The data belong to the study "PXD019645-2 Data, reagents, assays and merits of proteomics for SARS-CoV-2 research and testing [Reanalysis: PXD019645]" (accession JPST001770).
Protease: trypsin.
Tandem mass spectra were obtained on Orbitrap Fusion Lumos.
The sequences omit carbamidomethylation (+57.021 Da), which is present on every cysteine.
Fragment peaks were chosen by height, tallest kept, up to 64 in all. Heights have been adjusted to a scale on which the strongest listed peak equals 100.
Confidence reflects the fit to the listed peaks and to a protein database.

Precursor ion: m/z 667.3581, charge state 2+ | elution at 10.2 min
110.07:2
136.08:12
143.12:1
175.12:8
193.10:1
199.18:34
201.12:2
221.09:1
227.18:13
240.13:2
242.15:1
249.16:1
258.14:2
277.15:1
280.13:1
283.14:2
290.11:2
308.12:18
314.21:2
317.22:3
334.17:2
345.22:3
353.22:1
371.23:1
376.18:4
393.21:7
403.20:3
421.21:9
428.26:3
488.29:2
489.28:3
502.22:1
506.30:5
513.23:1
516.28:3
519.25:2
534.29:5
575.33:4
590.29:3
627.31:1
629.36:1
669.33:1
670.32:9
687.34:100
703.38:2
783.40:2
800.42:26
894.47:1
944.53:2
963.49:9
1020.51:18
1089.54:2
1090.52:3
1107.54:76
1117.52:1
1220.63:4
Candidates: {"LLSGYLPANTER": 0.99}
Mass error: -1.6 ppm; Matched intensity: 90%; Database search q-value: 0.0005
Matched peaks: 136.08 immonium Y, 175.12 y1, 193.10 internal GY-CO, 199.18 a2, 201.12 internal LS, 221.09 internal GY, 227.18 b2, 240.13 internal LSG-H2O, 249.16 internal YL-CO, 258.14 internal LSG, 277.15 internal YL, 283.14 internal PAN, 290.11 internal SGY-H2O, 308.12 internal SGY, 314.21 b3, 334.17 internal GYL, 353.22 b4-H2O, 371.23 b4, 421.21 internal LSGY, 502.22 y4-NH3, 506.30 a5, 513.23 internal PANTE, 516.28 b5-H2O, 519.25 y4, 534.29 b5, 590.29 y5, 629.36 b6-H2O, 669.33 y6-H2O, 670.32 y6-NH3, 687.34 y6, 783.40 y7-NH3, 800.42 y7, 963.49 y8, 1020.51 y9, 1089.54 y10-H2O, 1090.52 y10-NH3, 1107.54 y10, 1220.63 y11